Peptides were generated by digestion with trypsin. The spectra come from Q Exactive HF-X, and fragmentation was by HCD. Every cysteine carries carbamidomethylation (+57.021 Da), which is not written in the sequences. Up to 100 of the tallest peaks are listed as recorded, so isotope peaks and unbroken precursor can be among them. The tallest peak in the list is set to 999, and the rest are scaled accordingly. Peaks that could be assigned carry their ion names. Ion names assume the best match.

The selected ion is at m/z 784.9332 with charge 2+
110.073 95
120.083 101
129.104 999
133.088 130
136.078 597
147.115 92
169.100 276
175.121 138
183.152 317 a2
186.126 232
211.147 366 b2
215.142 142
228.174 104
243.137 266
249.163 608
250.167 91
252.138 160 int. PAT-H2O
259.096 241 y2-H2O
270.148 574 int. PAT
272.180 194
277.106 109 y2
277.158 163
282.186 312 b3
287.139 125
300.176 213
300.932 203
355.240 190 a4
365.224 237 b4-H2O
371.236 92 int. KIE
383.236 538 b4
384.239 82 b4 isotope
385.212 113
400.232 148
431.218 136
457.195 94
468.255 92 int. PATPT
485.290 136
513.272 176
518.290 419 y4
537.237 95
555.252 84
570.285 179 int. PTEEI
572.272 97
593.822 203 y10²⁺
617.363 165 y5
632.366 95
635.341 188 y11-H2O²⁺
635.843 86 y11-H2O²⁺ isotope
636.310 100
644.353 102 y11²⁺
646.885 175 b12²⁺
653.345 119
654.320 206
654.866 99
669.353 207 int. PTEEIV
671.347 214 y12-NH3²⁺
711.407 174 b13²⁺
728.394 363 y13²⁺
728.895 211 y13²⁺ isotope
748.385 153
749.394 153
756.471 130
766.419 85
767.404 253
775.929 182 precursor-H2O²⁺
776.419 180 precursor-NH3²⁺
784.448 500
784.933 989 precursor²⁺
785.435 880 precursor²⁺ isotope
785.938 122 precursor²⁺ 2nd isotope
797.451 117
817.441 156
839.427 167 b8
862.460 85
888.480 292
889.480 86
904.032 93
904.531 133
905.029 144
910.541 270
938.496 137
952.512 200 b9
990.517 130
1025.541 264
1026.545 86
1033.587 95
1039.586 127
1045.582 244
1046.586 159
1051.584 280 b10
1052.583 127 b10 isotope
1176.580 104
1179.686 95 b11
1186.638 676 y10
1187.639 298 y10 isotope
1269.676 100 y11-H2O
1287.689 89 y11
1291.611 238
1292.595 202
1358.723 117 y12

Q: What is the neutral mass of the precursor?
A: The expression (m/z − 1.00728) × 2 evaluates to 1567.852 Da.

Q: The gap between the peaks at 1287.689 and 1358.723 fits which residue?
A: Gap: 71.034 | Match: alanine (A) | Residue mass: 71.037

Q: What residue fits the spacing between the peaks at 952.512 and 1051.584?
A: Observed difference: 99.072. Matching residue: valine (V). Residue mass: 99.068.

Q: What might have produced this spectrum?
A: LPATPTEEIVKIEE (prob. 0.99)
Probable co-eluting peptide: YLDGEEITEEELK (2+), giving y1 at 147.115, b2 at 277.158, y6 at 748.385, y8 at 990.517, y10 at 1176.580, y11 at 1291.611